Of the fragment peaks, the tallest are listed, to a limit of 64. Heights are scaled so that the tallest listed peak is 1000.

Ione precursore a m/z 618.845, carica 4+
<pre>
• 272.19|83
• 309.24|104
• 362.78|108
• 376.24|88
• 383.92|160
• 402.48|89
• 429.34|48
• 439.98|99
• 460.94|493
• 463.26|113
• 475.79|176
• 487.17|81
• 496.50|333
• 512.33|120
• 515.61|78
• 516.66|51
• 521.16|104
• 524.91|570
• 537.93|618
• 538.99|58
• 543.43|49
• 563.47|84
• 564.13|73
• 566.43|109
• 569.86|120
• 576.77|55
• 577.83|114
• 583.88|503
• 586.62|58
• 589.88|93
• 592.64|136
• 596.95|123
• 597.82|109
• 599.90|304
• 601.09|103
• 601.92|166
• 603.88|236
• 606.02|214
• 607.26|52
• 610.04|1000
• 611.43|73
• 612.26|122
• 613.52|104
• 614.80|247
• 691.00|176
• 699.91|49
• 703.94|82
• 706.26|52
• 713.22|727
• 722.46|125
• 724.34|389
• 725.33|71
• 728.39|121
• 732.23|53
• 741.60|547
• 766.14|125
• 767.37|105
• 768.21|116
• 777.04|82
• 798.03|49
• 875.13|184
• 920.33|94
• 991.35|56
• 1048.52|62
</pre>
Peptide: (+229.16)-AAGPPTPGLGPVPGPGPGPGPGSVPR
Match confidence: confident, 99%
PTMs: a TMT 6/10/11-plex tag on the N-terminus; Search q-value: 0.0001; Source protein: Protein bassoon (Bsn, O88737); Species: Mus musculus; Residues the ladder does not order: A1-G3, P4-T6, P7-G8, P11-V12, P15-G16, P17-G18, P19-G20, P21-V24, P25-R26
Assignments: 272.19: y2, 612.26: y6, 383.92: y8(2+), 920.33: y10, 460.94: y10(2+), 537.93: y12(2+), 566.43: y13(2+), 614.80: y14(2+), 713.22: y16(2+), 741.60: y17(2+), 798.03: y18(2+), 875.13: y20(2+), 429.34: b3, 724.34: b6, 991.35: b9, 496.50: b9(2+), 1048.52: b10, 524.91: b10(2+), 699.91: b14(2+), 777.04: b16(2+), 706.26: b6-18, 691.00: b14-18(2+), 725.33: b6 M+1

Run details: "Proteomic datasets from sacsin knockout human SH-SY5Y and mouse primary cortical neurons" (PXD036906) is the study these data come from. The sample under study is from Mus musculus. Peptides were produced with trypsin as the protease. Precursors were fragmented using CID. Low-resolution MS/MS; allow 0.5 m/z on fragment masses.